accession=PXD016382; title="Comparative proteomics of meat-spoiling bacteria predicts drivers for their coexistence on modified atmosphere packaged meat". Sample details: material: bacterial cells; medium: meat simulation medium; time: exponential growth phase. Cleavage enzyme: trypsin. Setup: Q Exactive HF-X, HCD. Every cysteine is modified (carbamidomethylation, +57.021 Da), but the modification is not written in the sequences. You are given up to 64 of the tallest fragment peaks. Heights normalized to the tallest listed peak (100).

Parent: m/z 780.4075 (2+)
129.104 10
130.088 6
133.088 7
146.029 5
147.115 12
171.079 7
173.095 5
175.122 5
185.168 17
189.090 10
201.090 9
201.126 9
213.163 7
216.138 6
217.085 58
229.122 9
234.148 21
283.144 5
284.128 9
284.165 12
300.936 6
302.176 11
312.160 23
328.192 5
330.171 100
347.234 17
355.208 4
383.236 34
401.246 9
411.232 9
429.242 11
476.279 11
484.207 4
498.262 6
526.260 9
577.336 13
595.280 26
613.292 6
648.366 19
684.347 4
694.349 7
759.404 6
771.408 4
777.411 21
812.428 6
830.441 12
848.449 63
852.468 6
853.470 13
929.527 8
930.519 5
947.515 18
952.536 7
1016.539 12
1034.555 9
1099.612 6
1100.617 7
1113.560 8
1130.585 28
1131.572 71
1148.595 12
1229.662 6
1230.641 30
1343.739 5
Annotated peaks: {"b3+": 330.171, "y11+": 1131.572, "y8+": 848.449, "b2+": 217.085, "y12+": 1230.641, "b6-H2O+": 595.280, "b3-H2O+": 312.160, "y2+": 234.148, "y7+": 777.411, "y6+": 648.366, "y9+": 947.515, "y3+": 347.234, "int(LV-CO)": 185.168, "y10-H2O+": 1016.539, "y1+": 147.115, "y8-H2O+": 830.441, "a3+": 302.176, "y4+": 476.279, "b4+": 429.242, "a2+": 189.090, "y1-H2O+": 129.104, "int(DL)": 229.122, "a4+": 401.246, "y10+": 1034.555, "int(VN[Ammonia-loss]S)": 284.128, "b5+": 526.260, "b4-H2O+": 411.232, "int(AE)": 201.090, "int(LS)": 201.126, "y11-H2O+": 1113.560, "b7-H2O+": 694.349, "int(LV)": 213.163, "y2-H2O+": 216.138, "y7-H2O+": 759.404, "b6+": 613.292, "y1-NH3+": 130.088, "a5+": 498.262, "int(DLV)": 328.192, "int(AT)": 173.095, "p-H2O++": 771.408}
Sequence: TDLVN[Ammonia-loss]SVAEATELSK (prob. 75%)